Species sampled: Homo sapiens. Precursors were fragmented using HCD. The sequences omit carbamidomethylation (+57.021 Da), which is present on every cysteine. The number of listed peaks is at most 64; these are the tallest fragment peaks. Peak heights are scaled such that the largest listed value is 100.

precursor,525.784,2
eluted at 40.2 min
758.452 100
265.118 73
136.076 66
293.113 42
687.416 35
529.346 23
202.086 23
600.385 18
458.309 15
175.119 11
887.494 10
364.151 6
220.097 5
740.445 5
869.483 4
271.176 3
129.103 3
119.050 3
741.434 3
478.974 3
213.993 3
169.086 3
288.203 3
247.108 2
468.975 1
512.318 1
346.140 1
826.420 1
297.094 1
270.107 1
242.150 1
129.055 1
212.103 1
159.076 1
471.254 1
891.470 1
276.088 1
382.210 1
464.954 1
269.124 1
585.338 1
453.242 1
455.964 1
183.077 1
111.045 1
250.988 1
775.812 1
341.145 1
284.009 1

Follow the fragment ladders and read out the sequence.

The precursor is at m/z 525.784, its charge is 2+, and its neutral mass is 1049.553 Da.

y series, read from the C-terminus, beginning at water plus a proton (19.018):
y1 175.119: +156.101 = R
y2 288.203: +113.084 = L/I
y4 458.309: +170.106 = a gap (could be A + V, or G + L/I, in either order)
y5 529.346: +71.037 = A
y6 600.385: +71.039 = A
y7 687.416: +87.031 = S
y8 758.452: +71.036 = A
y9 887.494: +129.042 = E
How far from the last y ion to MH+? 163.07 = Y

b ladder (N-terminus first), start = proton (1.007):
b2 293.113: +292.106 = a gap (could be E + Y, in either order)
b3 364.151: +71.038 = A

Reading, N- to C-terminus: YEASAA{170.106}LR (unresolved stretches are given as masses). Each L may be isoleucine.

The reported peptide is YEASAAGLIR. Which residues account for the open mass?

Gap 170.106 -> GL (170.106)
Calculated mass 1049.551 Da; observed 1049.553 Da.

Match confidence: 0.99
Interpreted peaks:
- 136.076: imm Y
- 159.076: int(AS)
- 175.119: y1
- 242.150: int(AGL)
- 265.118: a2
- 271.176: y2-17
- 288.203: y2
- 293.113: b2
- 346.140: b3-18
- 364.151: b3
- 458.309: y4
- 512.318: y5-17
- 529.346: y5
- 600.385: y6
- 687.416: y7
- 740.445: y8-18
- 758.452: y8
- 869.483: y9-18
- 887.494: y9